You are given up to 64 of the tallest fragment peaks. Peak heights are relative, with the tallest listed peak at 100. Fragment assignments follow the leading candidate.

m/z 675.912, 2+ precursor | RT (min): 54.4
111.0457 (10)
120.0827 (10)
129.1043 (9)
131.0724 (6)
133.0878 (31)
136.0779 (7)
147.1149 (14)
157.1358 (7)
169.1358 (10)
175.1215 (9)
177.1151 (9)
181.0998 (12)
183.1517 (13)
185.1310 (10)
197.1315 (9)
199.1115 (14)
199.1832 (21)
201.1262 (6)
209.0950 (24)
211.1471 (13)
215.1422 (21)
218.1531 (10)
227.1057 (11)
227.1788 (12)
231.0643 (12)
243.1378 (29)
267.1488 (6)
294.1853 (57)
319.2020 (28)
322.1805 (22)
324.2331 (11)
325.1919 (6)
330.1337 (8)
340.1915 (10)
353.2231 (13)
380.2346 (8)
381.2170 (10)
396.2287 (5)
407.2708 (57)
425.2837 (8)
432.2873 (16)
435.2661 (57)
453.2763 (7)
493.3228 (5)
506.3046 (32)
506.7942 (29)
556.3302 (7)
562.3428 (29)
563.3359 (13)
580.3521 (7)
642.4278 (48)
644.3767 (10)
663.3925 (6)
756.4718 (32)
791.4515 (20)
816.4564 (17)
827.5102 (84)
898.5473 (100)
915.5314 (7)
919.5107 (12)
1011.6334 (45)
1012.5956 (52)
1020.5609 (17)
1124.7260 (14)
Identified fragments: 147.1149 is y1 | 218.1531 is y2 | 319.2020 is y3 | 432.2873 is y4 | 642.4278 is y6 | 756.4718 is y7 | 827.5102 is y8 | 898.5473 is y9 | 1011.6334 is y10 | 1124.7260 is y11 | 227.1057 is b2 | 340.1915 is b3 | 453.2763 is b4 | 129.1043 is y1-H2O | 201.1262 is y2-NH3 | 209.0950 is b2-H2O | 322.1805 is b3-H2O | 435.2661 is b4-H2O | 506.3046 is b5-H2O | 199.1115 is a2 | 425.2837 is a4 | 157.1358 is internal LA-CO | 183.1517 is internal PI-CO | 185.1310 is internal LA | 197.1315 is internal LT-H2O | 199.1832 is internal IL-CO | 211.1471 is internal PI | 215.1422 is internal LT | 227.1788 is internal IL | 324.2331 is internal PIL | 325.1919 is internal NPL | 396.2287 is internal ANPL | 580.3521 is internal PILAAN
Potential peptides:
  EPILAANPLLTAK: 0.99
Formula: C62H107N15O18
Intensity explained: 58%
Bonds covered: 10 of 12
Apparently also in the isolation window: DDVTQFNELLR (2+), giving 175.1215 is y1 | 231.0643 is b2 | 330.1337 is b3 | 644.3767 is y5 | 791.4515 is y6 | 919.5107 is y7 | 1020.5609 is y8

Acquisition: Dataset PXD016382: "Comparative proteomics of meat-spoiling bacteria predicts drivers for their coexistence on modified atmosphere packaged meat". Conditions of this sample: material: bacterial cells; medium: meat simulation medium; time: exponential growth phase. Protease for the digest: trypsin. The measurements used Q Exactive HF-X as the mass spectrometer and HCD for fragmentation.